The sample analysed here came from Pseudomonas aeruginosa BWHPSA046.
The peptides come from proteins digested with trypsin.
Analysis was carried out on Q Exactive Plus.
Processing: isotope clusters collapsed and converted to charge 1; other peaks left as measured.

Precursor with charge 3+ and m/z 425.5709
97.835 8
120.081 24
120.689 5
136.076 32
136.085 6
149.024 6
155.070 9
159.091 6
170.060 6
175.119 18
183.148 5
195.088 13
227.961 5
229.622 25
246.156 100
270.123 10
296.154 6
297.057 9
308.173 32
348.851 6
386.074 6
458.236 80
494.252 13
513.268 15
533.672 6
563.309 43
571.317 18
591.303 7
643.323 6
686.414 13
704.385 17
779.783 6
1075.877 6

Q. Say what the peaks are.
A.
  175.119 y1 +R
  246.156 y2 +A
  458.236 y4 +PD
  229.622 y4++
  571.317 y5 +L
  195.088 b2 +GH
  308.173 b3 +L
  494.252 b4 +W
  591.303 b5 +P
  296.154 b5++
  704.385 b6 +I
  563.309 a5
  159.091 W immonium

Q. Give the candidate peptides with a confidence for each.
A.
- GHLWPILPDAR, 0.99

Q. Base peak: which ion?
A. m/z: 246.156 | Ion: y2 | Description: the last 2 residues (AR), charge 1+

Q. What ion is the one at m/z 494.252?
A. m/z 494.252 is b4: the first 4 residues (GHLW), charge 1+.